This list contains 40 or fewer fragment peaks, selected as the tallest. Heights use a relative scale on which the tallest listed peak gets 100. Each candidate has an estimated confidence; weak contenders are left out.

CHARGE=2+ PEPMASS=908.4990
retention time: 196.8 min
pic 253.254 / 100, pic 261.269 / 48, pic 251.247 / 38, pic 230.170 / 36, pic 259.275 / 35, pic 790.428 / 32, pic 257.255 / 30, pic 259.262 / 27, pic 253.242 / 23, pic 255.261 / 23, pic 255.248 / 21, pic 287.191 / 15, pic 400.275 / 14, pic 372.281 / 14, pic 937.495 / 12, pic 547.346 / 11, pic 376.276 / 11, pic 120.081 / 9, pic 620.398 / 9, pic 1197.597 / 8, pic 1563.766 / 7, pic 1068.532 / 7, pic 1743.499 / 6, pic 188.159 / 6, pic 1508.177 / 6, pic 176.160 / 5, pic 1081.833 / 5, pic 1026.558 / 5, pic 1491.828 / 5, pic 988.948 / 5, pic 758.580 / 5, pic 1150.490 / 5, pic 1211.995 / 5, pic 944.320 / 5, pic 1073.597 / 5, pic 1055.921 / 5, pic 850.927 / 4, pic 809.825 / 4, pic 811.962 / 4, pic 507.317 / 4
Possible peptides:
1. [+229.1629]-GLFQDFMQIMK[+229.1629] [0.99]
Share of listed intensity explained: 29%
Bonds covered: 9 of 10
From protein: Nuclear pore complex protein (MGAL_10B047593, A0A8B6EHD1)
Location: 155-165
Taxon: Mytilus galloprovincialis
Measured neutral mass: 1814.983 Da
Order taken from the database: Q4-D5
Ion assignments:
- 376.276: y1
- 507.317: y2
- 620.398: y3
- 1026.558: y6
- 287.191: b1
- 400.275: b2
- 547.346: b3
- 790.428: b5
- 937.495: b6
- 1068.532: b7
- 372.281: a2
- 120.081: Imm-F
- 230.170: tag ion

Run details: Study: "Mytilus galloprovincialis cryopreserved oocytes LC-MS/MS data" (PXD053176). Sample from Mytilus galloprovincialis. The sample: material: oocytes; multiplexed conditions: seawater control, DMSO 1.5 M, ethylene glycol 1.5 M, each cryoprotectant with flash freezing or monitored slow freezing; fraction: 8. Enzyme used for proteolysis: trypsin. Run on LTQ Orbitrap Elite.